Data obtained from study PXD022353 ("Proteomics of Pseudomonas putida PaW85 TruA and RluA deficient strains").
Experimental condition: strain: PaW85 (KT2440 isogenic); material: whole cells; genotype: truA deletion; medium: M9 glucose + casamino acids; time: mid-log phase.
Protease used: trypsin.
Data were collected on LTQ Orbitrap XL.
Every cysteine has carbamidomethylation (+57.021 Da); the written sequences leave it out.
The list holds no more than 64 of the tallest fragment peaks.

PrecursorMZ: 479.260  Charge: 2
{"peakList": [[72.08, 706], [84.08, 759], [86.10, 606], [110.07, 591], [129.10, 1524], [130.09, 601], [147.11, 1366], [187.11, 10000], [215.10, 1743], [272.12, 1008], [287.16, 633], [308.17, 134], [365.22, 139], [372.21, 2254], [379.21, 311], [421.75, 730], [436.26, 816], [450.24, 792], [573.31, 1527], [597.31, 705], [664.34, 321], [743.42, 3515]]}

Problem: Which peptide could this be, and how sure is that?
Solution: DVGLHAAFK (99%)

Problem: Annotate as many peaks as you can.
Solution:
  72.08 imm. V
  84.08 imm. K-NH3
  86.10 imm. L/I
  110.07 imm. H
  129.10 y1-H2O
  130.09 y1-NH3
  147.11 y1
  187.11 a2
  215.10 b2
  272.12 b3
  287.16 y5++
  308.17 int(GLH)
  365.22 y3
  372.21 y7++
  379.21 int(GLHA)
  421.75 y8++
  436.26 y4
  573.31 y5
  664.34 b7
  743.42 y7

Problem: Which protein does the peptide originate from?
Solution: DNA-directed RNA polymerase subunit beta (rpoB, Q88QP2), residues 50 to 58.

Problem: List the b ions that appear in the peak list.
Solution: b2, b3 and b7.

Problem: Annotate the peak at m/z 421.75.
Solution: The signal at m/z 421.75 corresponds to y8++, namely the last 8 residues (VGLHAAFK), charge 2+.